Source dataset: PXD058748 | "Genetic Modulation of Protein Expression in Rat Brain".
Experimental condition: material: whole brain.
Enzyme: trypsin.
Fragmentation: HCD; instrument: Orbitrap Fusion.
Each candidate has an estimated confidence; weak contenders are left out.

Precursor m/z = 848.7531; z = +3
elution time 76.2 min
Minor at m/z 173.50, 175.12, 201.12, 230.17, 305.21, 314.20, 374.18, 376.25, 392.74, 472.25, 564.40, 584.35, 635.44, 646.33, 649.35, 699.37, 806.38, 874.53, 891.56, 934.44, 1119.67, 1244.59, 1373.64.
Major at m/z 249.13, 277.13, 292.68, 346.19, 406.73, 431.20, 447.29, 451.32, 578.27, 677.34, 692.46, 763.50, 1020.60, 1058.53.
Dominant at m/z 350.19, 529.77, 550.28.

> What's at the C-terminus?
Arginine, symbol R.

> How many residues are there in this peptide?
Peptide length = 20 residues.

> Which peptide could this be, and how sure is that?
- (tmtpro)-AAHDLMDIEGEPSLDC(cam)TPIR, confident

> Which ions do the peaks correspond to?
y1: 175.12
int. SL: 201.12
b3(2+): 292.68
tag ion: 305.21
b4(2+): 350.19
b1: 376.25
b5(2+): 406.73
b2: 447.29
b6(2+): 472.25
b7(2+): 529.77
b3: 584.35
y5: 646.33
b4: 699.37
b7: 1058.53
y11: 1244.59
y12: 1373.64

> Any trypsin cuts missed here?
No missed cleavages.

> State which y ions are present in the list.
y1, y5, y11 and y12.

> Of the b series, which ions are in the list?
b1, b2, b3, b4, b5, b6 and b7.

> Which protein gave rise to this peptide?
Microtubule-actin cross-linking factor 1 (Macf1, D3ZHV2), residues 1997 to 2016.